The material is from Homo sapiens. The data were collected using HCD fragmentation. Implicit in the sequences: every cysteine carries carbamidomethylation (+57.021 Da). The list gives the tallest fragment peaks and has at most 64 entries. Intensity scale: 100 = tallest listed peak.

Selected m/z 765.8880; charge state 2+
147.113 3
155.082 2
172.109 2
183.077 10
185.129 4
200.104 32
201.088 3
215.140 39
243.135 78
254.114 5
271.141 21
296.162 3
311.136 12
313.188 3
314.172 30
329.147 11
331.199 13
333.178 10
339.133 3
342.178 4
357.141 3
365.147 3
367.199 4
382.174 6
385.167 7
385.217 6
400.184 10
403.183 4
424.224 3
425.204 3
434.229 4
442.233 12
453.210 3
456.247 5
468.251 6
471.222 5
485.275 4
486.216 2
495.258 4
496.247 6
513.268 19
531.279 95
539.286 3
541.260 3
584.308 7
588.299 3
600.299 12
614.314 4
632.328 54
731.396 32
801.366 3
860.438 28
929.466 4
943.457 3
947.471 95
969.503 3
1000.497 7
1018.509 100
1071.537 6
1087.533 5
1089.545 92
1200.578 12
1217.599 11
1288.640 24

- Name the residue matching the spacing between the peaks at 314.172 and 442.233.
  Difference 128.061, in line with glutamine (Q) (residue mass 128.059).

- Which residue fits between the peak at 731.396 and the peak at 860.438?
  Measured gap 129.042 versus residue mass 129.043: a match to glutamate (E).

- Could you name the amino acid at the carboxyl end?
  That is lysine (K).

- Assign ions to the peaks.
  147.113 y1, 172.109 internal AQ-28, 183.077 internal EA-18, 200.104 internal AQ, 201.088 internal EA, 215.140 a2, 243.135 b2, 271.141 internal AQA, 296.162 b3-18, 311.136 internal EAQ-18, 314.172 b3, 329.147 internal EAQ, 333.178 y3, 342.178 internal AQAA, 400.184 internal EAQA, 424.224 b4-18, 425.204 b4-17, 434.229 y4, 442.233 b4, 485.275 a5, 495.258 b5-18, 496.247 b5-17, 513.268 b5, 531.279 y5, 584.308 b6, 600.299 y12-18(2+), 614.314 y6-18, 632.328 y6, 731.396 y7, 860.438 y8, 929.466 y9-18, 947.471 y9, 1000.497 b10, 1018.509 y10, 1071.537 y11-18, 1089.545 y11, 1200.578 y12-17, 1217.599 y12, 1288.640 y13

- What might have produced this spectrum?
    LEAQAASEVTPTGEK 99%

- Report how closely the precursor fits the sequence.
  Against the calculated m/z of 765.8859, the error is +2.7 ppm.

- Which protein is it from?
  Homer protein homolog 3 (HOMER3, Q9NSC5), residues 234 to 248.

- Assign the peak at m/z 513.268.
  mz=513.268; ion=b5; description=the first 5 residues (LEAQA), charge 1+

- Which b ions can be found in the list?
  b2, b3, b4, b5, b6 and b10.